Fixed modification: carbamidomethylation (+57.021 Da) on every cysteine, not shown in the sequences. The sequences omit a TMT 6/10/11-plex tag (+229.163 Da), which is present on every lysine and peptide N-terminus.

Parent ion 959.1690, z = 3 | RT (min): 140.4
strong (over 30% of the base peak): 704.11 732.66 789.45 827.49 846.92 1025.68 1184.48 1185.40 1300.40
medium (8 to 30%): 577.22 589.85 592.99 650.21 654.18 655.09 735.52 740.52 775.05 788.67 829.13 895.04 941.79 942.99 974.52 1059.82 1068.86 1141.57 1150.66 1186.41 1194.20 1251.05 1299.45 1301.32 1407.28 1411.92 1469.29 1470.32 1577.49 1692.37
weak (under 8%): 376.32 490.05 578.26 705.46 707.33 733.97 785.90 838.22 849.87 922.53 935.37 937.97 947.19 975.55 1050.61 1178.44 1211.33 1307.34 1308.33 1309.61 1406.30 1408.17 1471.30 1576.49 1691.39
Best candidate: HPLQSEEQEVGIDPLFSYSNK
Certainty: 99%
Mods: only the fixed ones | Elemental formula: C123[13C]8H201N29[15N]2O41 | Calculated mass: 2874.4805 Da | Error: +1.6 ppm | Intensity explained: 54% | Backbone bonds with an ion: 14 of 20 | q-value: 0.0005 | Residues whose order the peaks leave open: H1-Q4, S5-E7, Y18-S19
Marked peaks: y1 (376.32) | y2 (490.05) | y4 (740.52) | y5 (827.49) | y6 (974.52) | y8 (1184.48) | y8(2+) (592.99) | y9 (1299.45) | y9(2+) (650.21) | y10(2+) (707.33) | y11(2+) (735.52) | y13(2+) (849.87) | b4 (705.46) | b7 (1050.61) | b8 (1178.44) | b8(2+) (589.85) | b9 (1307.34) | b9(2+) (654.18) | b10(2+) (704.11) | b11(2+) (732.66) | b12(2+) (788.67) | b13(2+) (846.92) | b14(2+) (895.04) | b17(2+) (1068.86) | b20(2+) (1251.05) | y3 or b3 (577.22) | b17-H2O(2+) or b17-NH3(2+) (1059.82) | y6 M+1 (975.55)

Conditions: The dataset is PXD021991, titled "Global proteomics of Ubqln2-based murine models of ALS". Species listed for the study: Homo sapiens and Mus musculus. Conditions of this sample: material: hippocampus; tmt channels: Ubqln2 knockout and wild type littermates mixed; method: TMT10-plex SPS-MS3, Orbitrap Fusion; fraction: 4. Digestion protease: trypsin. Fragmentation = CID. Fragment tolerance: 0.5 m/z.